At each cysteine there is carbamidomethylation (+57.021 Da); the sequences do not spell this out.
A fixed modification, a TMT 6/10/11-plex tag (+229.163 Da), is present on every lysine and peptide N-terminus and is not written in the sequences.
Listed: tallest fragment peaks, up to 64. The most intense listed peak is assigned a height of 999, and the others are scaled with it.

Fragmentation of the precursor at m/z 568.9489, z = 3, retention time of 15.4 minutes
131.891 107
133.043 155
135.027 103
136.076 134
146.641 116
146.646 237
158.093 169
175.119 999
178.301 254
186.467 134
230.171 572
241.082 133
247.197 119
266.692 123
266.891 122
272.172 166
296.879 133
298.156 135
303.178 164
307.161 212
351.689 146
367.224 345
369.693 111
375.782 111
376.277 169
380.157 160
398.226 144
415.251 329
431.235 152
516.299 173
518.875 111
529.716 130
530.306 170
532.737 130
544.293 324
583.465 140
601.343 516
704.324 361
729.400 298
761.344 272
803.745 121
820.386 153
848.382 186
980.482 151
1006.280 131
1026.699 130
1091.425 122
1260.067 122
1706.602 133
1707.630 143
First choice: GQECGSQQAVQQR [99%]
Modified residues: only the fixed ones | Theoretical neutral mass: 1703.8212 Da | Backbone bonds with an ion: 11 of 12 | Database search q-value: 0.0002 | Taxon: Mus musculus | Neutral mass: 1703.825 Da | Residues the ladder does not order: G1-Q2
Annotated peaks: 133.043 is immonium C(cam), 158.093 is y1-NH3, 175.119 is y1, 230.171 is tag ion, 303.178 is y2, 398.226 is b2-NH3, 415.251 is b2, 431.235 is y3, 516.299 is a3, 530.306 is y4, 544.293 is b3, 601.343 is y5, 704.324 is b4, 729.400 is y6, 761.344 is b5, 820.386 is a6, 848.382 is b6

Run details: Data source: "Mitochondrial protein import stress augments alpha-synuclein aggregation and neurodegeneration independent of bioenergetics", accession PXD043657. Sample from Mus musculus. Conditions of this sample: material: spinal cord, Triton X-100 insoluble fraction; extract: 0.5% Triton X-100 insoluble fraction. Proteins were proteolysed with trypsin. Mass spectrometer used: Orbitrap Fusion Lumos.